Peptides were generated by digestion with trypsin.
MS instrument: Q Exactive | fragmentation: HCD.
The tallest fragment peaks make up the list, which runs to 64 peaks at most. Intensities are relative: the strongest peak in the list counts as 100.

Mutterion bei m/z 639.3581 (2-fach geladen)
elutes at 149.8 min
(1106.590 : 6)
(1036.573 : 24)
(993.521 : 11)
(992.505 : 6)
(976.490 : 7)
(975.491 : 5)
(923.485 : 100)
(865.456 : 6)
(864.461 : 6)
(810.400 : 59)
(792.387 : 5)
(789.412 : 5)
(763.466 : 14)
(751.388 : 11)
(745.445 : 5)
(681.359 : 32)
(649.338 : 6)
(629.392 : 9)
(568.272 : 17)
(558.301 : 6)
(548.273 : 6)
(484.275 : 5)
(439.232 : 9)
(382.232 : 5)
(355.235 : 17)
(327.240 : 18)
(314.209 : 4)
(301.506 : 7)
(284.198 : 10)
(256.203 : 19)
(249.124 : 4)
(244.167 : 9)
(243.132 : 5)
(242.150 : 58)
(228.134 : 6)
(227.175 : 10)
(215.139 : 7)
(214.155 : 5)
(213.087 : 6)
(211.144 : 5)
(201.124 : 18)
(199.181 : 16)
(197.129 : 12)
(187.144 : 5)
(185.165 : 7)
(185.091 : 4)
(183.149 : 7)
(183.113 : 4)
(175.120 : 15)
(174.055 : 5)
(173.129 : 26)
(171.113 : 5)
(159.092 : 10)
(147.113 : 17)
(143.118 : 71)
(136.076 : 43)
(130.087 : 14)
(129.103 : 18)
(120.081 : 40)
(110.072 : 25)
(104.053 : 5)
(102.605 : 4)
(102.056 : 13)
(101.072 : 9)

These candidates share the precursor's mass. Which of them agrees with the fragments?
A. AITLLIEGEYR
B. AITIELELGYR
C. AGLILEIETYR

The peptide is AGLILEIETYR (C).

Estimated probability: 0.99
Ion assignments: y1 at 175.120 | y3 at 439.232 | y4 at 568.272 | y5 at 681.359 | y6 at 810.400 | y7 at 923.485 | y8 at 1036.573 | b3 at 242.150 | b4 at 355.235 | y6-H2O at 792.387 | a2 at 101.072 | a3 at 214.155 | a4 at 327.240 | internal-GL-CO at 143.118 | internal-GL at 171.113 | internal-LI-CO at 199.181 | internal-LE-CO at 215.139 | internal-LI at 227.175 | internal-LE at 243.132 | internal-GLI at 284.198 | imm E at 102.056 | imm Y at 136.076